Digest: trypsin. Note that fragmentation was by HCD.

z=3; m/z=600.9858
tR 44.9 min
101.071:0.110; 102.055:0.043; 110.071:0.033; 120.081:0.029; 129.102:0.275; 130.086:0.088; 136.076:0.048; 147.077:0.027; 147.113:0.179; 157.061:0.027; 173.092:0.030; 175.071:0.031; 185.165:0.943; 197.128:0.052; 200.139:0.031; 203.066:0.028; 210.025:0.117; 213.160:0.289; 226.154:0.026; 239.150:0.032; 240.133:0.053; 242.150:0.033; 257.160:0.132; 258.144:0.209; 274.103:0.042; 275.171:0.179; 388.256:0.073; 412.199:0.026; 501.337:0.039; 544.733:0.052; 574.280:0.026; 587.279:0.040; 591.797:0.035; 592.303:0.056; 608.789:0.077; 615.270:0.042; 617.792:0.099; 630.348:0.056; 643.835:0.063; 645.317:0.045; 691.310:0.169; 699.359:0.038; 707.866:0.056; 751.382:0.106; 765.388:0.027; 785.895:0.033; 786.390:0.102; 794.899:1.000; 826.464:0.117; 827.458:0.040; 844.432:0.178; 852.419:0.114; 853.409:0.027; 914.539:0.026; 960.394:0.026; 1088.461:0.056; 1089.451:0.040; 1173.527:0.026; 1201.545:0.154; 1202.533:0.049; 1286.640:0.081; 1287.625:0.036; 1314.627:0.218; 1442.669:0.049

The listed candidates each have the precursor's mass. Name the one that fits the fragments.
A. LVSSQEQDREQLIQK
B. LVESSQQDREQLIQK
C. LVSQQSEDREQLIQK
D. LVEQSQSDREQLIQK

Best fit: A
Ion matches (b and y): 11 for A, 8 for B, 9 for C and 8 for D.

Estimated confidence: 0.99
Identified fragments:
ion	m/z
imm Q	101.071
imm E	102.055
y1-H2O	129.102
y1-NH3	130.086
int(SS-CO)	147.077
y1	147.113
int(SS-H2O)	157.061
int(SS)	175.071
a2	185.165
b2	213.160
int(QL)	242.150
y2-H2O	257.160
y2-NH3	258.144
y2	275.171
y3	388.256
y4	501.337
y10 2+	643.835
y11-NH3 2+	699.359
y11 2+	707.866
y12 2+	751.382
y13-H2O 2+	785.895
y13-NH3 2+	786.390
y13 2+	794.899
y14 2+	844.432
y7	914.539